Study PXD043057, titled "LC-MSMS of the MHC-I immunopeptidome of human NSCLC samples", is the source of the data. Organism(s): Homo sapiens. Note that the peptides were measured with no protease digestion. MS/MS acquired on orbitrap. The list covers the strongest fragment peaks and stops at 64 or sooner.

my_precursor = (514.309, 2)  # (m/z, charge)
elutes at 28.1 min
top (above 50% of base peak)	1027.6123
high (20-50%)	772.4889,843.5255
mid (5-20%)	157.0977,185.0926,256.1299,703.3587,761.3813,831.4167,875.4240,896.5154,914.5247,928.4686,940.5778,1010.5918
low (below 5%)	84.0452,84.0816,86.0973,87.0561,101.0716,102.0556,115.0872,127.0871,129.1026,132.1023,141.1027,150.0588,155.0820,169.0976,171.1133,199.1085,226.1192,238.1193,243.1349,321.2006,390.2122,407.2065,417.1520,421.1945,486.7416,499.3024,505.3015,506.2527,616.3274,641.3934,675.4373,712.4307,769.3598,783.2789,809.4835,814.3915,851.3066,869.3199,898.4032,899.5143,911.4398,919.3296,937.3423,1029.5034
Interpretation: SPAPKRMKL, 0.99
Mods: none
Elemental formula: C45H82N14O11S
Theoretical neutral mass: 1026.6008 Da
Matched intensity: 61%
Observed mass: 1026.603 Da
Fragment matches: [(84.0816, "Imm-K-NH3"), (86.0973, "Imm-L/I"), (132.1023, "y1+"), (157.0977, "a2+"), (185.0926, "b2+"), (238.1193, "b3-H2O+"), (256.1299, "b3+"), (505.3015, "parent-H2O++"), (641.3934, "PKRMK internal"), (675.4373, "y5+"), (772.4889, "y6+"), (843.5255, "y7+"), (896.5154, "b8+"), (940.5778, "y8+"), (1027.6123, "parent+")]
Probable co-eluting peptide: TPQSNRPVM (2+, m/z 515.26): y1+ 150.0588, b2+ 199.1085, y5+ 616.3274, y6+ 703.3587, y7+ 831.4167, y8+ 928.4686